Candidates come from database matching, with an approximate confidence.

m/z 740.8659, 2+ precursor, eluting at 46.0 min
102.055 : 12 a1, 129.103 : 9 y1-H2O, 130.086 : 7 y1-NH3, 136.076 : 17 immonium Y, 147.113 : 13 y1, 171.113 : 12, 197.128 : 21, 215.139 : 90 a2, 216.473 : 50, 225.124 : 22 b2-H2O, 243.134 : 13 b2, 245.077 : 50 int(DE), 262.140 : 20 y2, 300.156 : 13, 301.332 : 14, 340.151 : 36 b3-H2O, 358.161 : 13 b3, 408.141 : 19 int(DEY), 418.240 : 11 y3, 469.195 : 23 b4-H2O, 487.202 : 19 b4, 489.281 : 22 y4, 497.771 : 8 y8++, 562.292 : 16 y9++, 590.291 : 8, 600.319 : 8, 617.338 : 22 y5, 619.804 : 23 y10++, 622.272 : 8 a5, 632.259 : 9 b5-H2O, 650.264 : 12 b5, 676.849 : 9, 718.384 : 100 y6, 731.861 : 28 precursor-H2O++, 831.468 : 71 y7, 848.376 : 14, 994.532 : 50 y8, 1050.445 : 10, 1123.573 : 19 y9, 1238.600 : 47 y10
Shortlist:
  EIDEYITQARDK (0.99)
Formula: C63H101N17O24
Calculated monoisotopic mass: 1479.7205 Da
Explained intensity: 84%
Bond coverage: 10 of 11
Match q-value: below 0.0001
Protein: Receptor expression-enhancing protein 2 (Reep2, Q8VCD6)
Taxon: Mus musculus
Neutral mass: 1479.717 Da
Order not shown by the fragments: E1-I2

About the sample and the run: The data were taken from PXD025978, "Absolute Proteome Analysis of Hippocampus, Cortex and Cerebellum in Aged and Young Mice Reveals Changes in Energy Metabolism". Sample organism: Mus musculus. Label-free total protein approach proteomics comparing young (1 month) and aged (22 month) mouse brains. Hippocampus, frontal cortex and cerebellum from five animals per age group were analysed to assess age-related changes in energy metabolism and neurotransmission proteins. Conditions of this sample: strain: C57BL/10J; extract: SDS lysate, MED FASP LysC and trypsin digest. Peptides were generated by digestion with trypsin. Instrument: Q Exactive HF; fragmentation: HCD.